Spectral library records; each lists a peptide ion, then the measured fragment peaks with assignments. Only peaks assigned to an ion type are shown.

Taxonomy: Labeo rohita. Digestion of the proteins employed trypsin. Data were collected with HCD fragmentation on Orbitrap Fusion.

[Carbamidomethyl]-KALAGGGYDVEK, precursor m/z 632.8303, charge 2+
102.053[54] [Imm-E]
129.101[280] [y1-H2O]
130.085[126] [y1-NH3]
136.075[99] [Imm-Y]
147.112[247] [y1]
186.085[64] [internal-AGG]
186.122[976] [b1]
229.164[92] [a2]
239.148[109] [b2-H2O]
240.132[293] [b2-NH3]
257.160[96] [b2]
258.142[139] [y2-H2O]
276.154[144] [y2]
375.222[171] [y3]
441.281[99] [b4]
490.245[136] [y4]
767.351[156] [y7]
824.372[540] [y8]
890.435[275] [b9]
895.408[755] [y9]
990.490[106] [y10-H2O]
1008.488[999] [y10]
1079.526[674] [y11]
Conf.: 90%

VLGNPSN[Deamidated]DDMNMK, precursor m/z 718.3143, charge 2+
129.101[261] [y1-H2O]
130.085[85] [y1-NH3]
147.112[223] [y1]
185.164[678] [a2]
213.158[398] [b2]
270.180[195] [b3]
285.154[137] [internal-LGN]
384.222[185] [b4]
392.192[94] [y3]
526.702[501] [y9²⁺]
638.262[137] [y5]
753.289[152] [y6]
868.313[320] [y7]
955.342[210] [y8]
1052.395[999] [y9]
1223.454[300] [y11]
Conf.: 99%